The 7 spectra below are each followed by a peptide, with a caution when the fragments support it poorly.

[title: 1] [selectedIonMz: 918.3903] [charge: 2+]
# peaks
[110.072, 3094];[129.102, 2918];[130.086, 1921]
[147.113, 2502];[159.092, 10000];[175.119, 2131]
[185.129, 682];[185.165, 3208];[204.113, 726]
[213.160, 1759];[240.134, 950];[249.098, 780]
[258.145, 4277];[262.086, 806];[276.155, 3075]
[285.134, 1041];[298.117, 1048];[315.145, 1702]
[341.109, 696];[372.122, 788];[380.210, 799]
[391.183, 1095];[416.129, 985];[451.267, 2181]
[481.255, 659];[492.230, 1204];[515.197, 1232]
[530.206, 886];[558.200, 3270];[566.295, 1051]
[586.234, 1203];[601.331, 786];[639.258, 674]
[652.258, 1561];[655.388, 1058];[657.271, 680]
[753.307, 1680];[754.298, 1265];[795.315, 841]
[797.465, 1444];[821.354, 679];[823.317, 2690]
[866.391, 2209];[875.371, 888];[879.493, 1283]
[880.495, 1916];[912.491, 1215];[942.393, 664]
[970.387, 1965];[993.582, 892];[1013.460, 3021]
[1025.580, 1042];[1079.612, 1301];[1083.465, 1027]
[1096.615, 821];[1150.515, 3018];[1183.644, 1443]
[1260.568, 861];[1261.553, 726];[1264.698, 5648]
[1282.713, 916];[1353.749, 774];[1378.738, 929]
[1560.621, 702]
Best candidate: C(+39.99)EVWQHFLTC(+57.02)TDEK
Assignment confidence: moderate
Not ruled out: none found
Measured neutral mass: 1834.766 Da
Labelled peaks:
147.113,y1 +K
276.155,y2 +E
391.183,y3 +D
492.230,y4 +T
652.258,y5 +C(+57.02)
753.307,y6 +T
866.391,y7 +L
1013.460,y8 +F
1150.515,y9 +H
372.122,b3 +C(+39.99)EV
558.200,b4 +W
823.317,b6 +QH
970.387,b7 +F
1083.465,b8 +L
1560.621,b12
129.102,y1-H2O
130.086,y1-NH3
258.145,y2-H2O
1260.568,y10-H2O
1261.553,y10-NH3
530.206,a4
942.393,a7
262.086,int. TC(+57.02)
285.134,int. HF
315.145,int. WQ
110.072,immonium H
159.092,immonium W

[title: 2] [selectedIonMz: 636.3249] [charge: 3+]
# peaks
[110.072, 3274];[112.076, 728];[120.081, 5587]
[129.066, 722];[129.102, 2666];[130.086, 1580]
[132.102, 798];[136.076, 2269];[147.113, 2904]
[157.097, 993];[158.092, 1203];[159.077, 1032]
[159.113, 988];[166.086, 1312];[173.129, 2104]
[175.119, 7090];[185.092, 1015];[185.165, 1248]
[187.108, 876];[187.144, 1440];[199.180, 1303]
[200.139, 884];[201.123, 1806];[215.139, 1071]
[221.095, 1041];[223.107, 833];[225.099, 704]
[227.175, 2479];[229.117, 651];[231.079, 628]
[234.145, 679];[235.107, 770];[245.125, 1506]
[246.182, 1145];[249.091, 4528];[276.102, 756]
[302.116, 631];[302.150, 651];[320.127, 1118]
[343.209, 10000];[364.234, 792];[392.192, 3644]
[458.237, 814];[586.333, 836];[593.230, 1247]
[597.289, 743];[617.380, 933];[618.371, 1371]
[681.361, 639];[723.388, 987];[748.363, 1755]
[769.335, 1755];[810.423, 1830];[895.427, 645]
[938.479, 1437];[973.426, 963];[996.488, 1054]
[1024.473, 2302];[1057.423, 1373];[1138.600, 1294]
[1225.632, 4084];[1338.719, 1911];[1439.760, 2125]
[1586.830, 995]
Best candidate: M(+15.99)TAFTLSSLQSHKDPAR at M+1
Assignment confidence: very strong
Not ruled out: none found
Matched intensity: 55%; Cleavages seen: 13 of 16; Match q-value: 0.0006; Measured neutral mass: 1905.953 Da (M+1 peak)
Labelled peaks:
175.119,y1 +R
343.209,y3 +PA
458.237,y4 +D
586.333,y5 +K
723.388,y6 +H
810.423,y7 +S
938.479,y8 +Q
1138.600,y10 +SL
1225.632,y11 +S
1338.719,y12 +L
1439.760,y13 +T
1586.830,y14 +F
249.091,b2 +M(+15.99)T
320.127,b3 +A
158.092,y1-NH3
185.092,b2-CH4SO
231.079,b2-H2O
302.116,b3-H2O
221.095,a2
173.129,int. LS-CO
187.144,int. TL-CO
201.123,int. LS
215.139,int. TL
225.099,int. SH
110.072,immonium H
120.081,immonium F

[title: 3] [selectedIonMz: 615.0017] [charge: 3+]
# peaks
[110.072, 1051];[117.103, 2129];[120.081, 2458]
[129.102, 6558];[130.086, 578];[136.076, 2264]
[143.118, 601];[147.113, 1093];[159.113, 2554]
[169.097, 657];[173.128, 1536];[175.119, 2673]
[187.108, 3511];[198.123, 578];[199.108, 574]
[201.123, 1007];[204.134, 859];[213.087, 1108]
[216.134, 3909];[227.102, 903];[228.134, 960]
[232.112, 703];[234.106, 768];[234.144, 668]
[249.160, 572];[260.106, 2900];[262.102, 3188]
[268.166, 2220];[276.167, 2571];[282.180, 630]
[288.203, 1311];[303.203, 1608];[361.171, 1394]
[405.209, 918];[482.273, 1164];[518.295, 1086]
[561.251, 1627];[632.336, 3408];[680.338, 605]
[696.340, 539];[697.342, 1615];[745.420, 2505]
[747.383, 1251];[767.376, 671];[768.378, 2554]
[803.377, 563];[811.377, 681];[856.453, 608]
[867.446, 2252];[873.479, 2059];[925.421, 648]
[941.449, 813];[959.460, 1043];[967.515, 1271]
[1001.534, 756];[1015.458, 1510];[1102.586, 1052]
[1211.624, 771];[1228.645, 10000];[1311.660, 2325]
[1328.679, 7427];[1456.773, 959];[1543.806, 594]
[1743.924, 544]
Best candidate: VSISKPETQQLNLETR
Assignment confidence: very strong
Not ruled out: none found
Matched intensity: 34%; Cleavages seen: 14 of 15; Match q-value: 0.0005; Measured neutral mass: 1841.983 Da
Labelled peaks:
175.119,y1 +R
276.167,y2 +T
405.209,y3 +E
518.295,y4 +L
632.336,y5 +N
745.420,y6 +L
873.479,y7 +Q
1001.534,y8 +Q
1102.586,y9 +T
1328.679,y11 +PE
1456.773,y12 +K
1543.806,y13 +S
1743.924,y15 +SI
187.108,b2 +VS
856.453,y7-NH3
1311.660,y11-NH3
169.097,b2-H2O
282.180,b3-H2O
249.160,b5-H2O^2
159.113,a2

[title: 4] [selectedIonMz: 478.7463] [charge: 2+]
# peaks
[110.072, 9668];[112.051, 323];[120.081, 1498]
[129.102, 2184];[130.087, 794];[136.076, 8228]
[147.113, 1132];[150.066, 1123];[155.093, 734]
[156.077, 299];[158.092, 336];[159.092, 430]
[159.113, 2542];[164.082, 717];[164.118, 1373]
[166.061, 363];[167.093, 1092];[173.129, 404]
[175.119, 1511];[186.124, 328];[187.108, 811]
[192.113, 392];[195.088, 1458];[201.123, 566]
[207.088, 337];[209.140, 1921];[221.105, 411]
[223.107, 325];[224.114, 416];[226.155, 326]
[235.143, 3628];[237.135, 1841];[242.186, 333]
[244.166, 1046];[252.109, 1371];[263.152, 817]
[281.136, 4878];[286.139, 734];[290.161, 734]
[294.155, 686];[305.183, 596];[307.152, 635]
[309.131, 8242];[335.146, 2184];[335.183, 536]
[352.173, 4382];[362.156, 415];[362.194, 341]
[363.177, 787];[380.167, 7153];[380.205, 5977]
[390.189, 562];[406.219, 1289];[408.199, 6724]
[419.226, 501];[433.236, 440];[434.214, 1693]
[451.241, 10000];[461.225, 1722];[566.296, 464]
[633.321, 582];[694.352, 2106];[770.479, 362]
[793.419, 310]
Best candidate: YVGAFNGTK
Assignment confidence: strong
Not ruled out: none found
Matched intensity: 18%; Cleavages seen: 6 of 8; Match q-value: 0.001; Measured neutral mass: 955.478 Da
Labelled peaks:
147.113,y1 +K
305.183,y3 +GT
419.226,y4 +N
566.296,y5 +F
694.352,y7 +GA
793.419,y8 +V
129.102,y1-H2O
130.087,y1-NH3
235.143,a2
120.081,immonium F
136.076,immonium Y

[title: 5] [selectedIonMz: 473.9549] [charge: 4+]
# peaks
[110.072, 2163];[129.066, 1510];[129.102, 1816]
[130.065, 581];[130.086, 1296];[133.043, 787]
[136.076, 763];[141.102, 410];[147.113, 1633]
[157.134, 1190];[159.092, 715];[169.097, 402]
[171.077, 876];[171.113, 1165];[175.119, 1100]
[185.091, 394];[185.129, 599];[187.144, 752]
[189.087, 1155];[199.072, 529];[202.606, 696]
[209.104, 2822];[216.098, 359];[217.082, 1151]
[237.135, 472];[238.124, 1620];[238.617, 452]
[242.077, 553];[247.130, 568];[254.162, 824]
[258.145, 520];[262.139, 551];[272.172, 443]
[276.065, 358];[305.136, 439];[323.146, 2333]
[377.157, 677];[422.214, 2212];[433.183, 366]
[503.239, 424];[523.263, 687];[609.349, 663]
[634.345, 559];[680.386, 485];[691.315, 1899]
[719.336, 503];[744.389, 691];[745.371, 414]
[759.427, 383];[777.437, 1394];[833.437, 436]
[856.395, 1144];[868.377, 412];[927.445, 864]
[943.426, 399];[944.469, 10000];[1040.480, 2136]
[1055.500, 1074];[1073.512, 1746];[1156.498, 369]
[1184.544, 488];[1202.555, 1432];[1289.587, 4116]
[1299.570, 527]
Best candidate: AHNPTGC(+57.02)DPSHEQWEK
Assignment confidence: strong
Not ruled out: none found
Matched intensity: 27%; Cleavages seen: 7 of 15; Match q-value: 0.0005; Measured neutral mass: 1891.790 Da
Labelled peaks:
147.113,y1 +K
719.336,y5
856.395,y6 +H
943.426,y7 +S
1040.480,y8 +P
209.104,b2 +AH
323.146,b3 +N
129.102,y1-H2O
130.086,y1-NH3
258.145,y2-H2O
305.136,b3-H2O
503.239,b5-H2O
110.072,immonium H
133.043,immonium C(cam)
159.092,immonium W

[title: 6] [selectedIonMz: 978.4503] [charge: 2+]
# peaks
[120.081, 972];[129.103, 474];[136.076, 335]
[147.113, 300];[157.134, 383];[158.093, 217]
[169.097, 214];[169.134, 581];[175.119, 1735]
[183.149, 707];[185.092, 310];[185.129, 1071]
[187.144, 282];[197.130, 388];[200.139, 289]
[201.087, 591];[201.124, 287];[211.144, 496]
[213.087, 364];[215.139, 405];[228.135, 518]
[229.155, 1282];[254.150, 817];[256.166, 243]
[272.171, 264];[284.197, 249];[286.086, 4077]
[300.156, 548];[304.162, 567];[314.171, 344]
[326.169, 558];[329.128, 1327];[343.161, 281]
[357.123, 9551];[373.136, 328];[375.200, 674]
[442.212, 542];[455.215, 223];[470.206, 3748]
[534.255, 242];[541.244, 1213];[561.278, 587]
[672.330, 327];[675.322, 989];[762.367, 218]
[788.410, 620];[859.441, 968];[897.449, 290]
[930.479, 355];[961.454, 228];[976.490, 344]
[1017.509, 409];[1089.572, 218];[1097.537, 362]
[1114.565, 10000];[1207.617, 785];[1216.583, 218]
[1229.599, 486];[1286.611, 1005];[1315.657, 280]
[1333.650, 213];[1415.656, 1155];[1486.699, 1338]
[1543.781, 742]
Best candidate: C(+39.99)AAALAEGDPSAALNWAER
Assignment confidence: moderate
Not ruled out: none found
Measured neutral mass: 1954.886 Da
Labelled peaks:
175.119,y1 +R
304.162,y2 +E
375.200,y3 +A
561.278,y4 +W
675.322,y5 +N
788.410,y6 +L
859.441,y7 +A
930.479,y8 +A
1017.509,y9 +S
1114.565,y10 +P
1229.599,y11 +D
1286.611,y12 +G
1415.656,y13 +E
1486.699,y14 +A
286.086,b3 +C(+39.99)AA
357.123,b4 +A
470.206,b5 +L
541.244,b6 +A
158.093,y1-NH3
1097.537,y10-NH3
329.128,a4
442.212,a5
157.134,int. AL-CO
185.092,int. PS
185.129,int. AL
200.139,int. LN-CO
201.087,int. AE
213.087,int. DP
228.135,int. LN
256.166,int. AAL
314.171,int. LAE
373.136,int. AEGD

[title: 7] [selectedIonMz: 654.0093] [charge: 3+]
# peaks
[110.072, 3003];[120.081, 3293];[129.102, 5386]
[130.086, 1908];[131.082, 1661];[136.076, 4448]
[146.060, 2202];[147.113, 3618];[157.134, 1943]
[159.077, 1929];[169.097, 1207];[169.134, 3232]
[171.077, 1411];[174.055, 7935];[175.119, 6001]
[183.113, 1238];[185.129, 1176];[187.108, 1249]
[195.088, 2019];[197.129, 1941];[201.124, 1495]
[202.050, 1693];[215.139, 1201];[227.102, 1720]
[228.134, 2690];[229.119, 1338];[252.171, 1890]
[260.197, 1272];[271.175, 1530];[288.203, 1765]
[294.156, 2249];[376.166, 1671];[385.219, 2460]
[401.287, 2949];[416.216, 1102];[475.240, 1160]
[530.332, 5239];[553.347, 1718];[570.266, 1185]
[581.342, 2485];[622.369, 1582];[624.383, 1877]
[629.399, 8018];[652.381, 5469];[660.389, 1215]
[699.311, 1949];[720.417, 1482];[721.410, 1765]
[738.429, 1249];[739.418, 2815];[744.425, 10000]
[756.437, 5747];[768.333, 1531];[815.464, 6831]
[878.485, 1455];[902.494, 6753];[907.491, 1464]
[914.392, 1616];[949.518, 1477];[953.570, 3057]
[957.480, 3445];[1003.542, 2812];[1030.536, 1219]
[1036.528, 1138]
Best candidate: LDRPVASW(+31.99)TSADVEILR
Assignment confidence: strong
Not ruled out: none found
Matched intensity: 47%; Cleavages seen: 13 of 16; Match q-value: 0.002; Measured neutral mass: 1959.006 Da
Labelled peaks:
175.119,y1 +R
288.203,y2 +L
401.287,y3 +I
530.332,y4 +E
629.399,y5 +V
744.425,y6 +D
815.464,y7 +A
902.494,y8 +S
1003.542,y9 +T
229.119,b2 +LD
385.219,b3 +R
581.342,b5 +PV
652.381,b6 +A
957.480,b8 +SW(+31.99)
271.175,y2-NH3
201.124,a2
553.347,a5
624.383,a6
131.082,int. AS-CO
159.077,int. AS
169.134,int. PV-CO
197.129,int. PV

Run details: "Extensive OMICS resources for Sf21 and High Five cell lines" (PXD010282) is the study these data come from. Organisms in this study: Spodoptera frugiperda and Trichoplusia ni. The protease used was trypsin. Where isotope peaks gave a fragment's charge, it was converted to its singly charged m/z.